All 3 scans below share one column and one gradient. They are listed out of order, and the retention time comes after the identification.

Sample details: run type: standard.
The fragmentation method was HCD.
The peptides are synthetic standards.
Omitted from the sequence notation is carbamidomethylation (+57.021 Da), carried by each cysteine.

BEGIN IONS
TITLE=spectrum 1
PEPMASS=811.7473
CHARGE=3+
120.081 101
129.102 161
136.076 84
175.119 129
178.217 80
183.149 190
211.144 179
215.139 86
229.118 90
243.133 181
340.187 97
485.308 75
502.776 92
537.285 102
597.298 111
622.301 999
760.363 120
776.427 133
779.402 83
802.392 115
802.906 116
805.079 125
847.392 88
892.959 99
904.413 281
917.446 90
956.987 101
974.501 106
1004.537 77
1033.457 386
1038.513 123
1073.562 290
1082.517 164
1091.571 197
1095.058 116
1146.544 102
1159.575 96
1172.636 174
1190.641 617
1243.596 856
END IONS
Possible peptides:
1. KGTVVYQLDSVPIEGSYFTSSR (prob. 0.99)
Fragment annotation: 120.081 is F immonium, 136.076 is Y immonium, 175.119 is y1, 183.149 is int(PI-28), 211.144 is int(PI), 215.139 is int(IE-28), 229.118 is int(LD), 243.133 is int(IE), 340.187 is int(PIE), 485.308 is b5, 502.776 is b9^2, 537.285 is b10-18^2, 597.298 is y5, 622.301 is y11^2, 760.363 is y6, 776.427 is b7, 847.392 is y7, 904.413 is y8, 1004.537 is b9, 1033.457 is y9, 1073.562 is b10-18, 1091.571 is b10, 1146.544 is y10, 1172.636 is b11-18, 1190.641 is b11, 1243.596 is y11
RT (min): 43.5

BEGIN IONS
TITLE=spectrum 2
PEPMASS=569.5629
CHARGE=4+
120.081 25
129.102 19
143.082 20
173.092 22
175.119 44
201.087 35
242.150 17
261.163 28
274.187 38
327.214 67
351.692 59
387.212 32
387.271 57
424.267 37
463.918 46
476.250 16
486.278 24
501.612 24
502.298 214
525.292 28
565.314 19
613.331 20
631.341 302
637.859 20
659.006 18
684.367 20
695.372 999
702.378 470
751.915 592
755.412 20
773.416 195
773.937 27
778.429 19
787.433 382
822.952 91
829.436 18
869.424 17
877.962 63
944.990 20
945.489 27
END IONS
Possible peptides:
1. RLGPPPAGRPAFGDLAAEDLVR (prob. 0.99)
Fragment annotation: 120.081 is F immonium, 143.082 is int(AA), 173.092 is int(AE-28), 175.119 is y1, 201.087 is int(AE), 261.163 is b5^2, 274.187 is y2, 327.214 is b3, 351.692 is y6^2, 387.212 is y7^2, 387.271 is y3, 424.267 is b4, 463.918 is b14^3, 501.612 is b15^3, 502.298 is y4, 525.292 is b16^3, 613.331 is y5-18, 631.341 is y5, 637.859 is b13^2, 684.367 is y6-18, 695.372 is b14^2, 702.378 is y6, 751.915 is b15^2, 773.416 is y7, 778.429 is b16-18^2, 787.433 is b16^2, 822.952 is b17^2, 829.436 is y16^2, 877.962 is y17^2, 944.990 is b19^2, 945.489 is b19^2 isotope
RT (min): 39.5

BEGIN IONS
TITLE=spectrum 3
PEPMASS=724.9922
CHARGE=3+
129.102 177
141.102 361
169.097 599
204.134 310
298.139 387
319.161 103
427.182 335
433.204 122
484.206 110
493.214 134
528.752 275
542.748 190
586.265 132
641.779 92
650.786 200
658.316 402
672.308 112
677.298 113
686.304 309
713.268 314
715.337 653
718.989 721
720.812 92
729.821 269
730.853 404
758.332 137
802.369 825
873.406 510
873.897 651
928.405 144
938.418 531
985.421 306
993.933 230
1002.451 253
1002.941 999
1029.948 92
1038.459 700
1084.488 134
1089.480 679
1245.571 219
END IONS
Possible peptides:
1. PAEEGNDSKGVSEASGPQNDGK (prob. 0.99)
Fragment annotation: 129.102 is y1-18, 141.102 is a2, 169.097 is b2, 204.134 is y2, 298.139 is b3, 319.161 is y3, 427.182 is b4, 433.204 is y4, 484.206 is b5, 493.214 is b10^2, 542.748 is b11^2, 586.265 is b12^2, 641.779 is b13-18^2, 650.786 is b13^2, 658.316 is y6, 677.298 is b14-18^2, 686.304 is b14^2, 713.268 is b7, 715.337 is y7, 718.989 is prec-18^3, 720.812 is b15-18^2, 729.821 is b15^2, 730.853 is y15^2, 758.332 is b16^2, 802.369 is y8, 873.406 is y9, 873.897 is y18^2, 928.405 is b9, 938.418 is y19^2, 985.421 is b10, 993.933 is y20-18^2, 1002.451 is y10, 1002.941 is y20^2, 1029.948 is y21-17^2, 1038.459 is y21^2, 1084.488 is b11, 1089.480 is y11, 1245.571 is y13
RT (min): 14.1